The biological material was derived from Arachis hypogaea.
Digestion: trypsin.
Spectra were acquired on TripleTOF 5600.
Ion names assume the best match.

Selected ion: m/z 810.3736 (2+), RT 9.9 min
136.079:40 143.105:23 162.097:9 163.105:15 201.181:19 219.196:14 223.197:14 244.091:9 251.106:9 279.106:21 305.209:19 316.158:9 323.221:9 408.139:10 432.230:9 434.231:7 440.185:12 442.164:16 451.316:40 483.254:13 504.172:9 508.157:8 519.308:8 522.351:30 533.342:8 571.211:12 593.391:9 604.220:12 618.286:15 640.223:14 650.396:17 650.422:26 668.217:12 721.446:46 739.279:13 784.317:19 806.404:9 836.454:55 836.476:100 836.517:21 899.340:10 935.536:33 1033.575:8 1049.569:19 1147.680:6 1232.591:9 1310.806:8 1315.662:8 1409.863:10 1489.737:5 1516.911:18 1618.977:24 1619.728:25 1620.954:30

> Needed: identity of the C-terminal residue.
It is lysine (K).

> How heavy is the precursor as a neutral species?
(m/z − 1.00728) × 2 = 1618.733 Da.

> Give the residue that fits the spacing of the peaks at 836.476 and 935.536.
The spacing of 99.060 matches valine (V), whose residue mass is 99.068.

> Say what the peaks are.
imm(Y) at 136.079; internal EN at 244.091; a2 at 251.106; internal DYE at 408.139; b3 at 442.164; y1 at 451.316; y2 at 522.351; b4 at 571.211; y3 at 593.391; y4 at 650.422; b5-NH3 at 668.217; y5 at 721.446; b6 at 784.317; y6 at 836.476; b7 at 899.340; y7 at 935.536; y8 at 1049.569

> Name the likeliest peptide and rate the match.
YDYENVDAGAAK(+304.21)
Assignment confidence: 0.99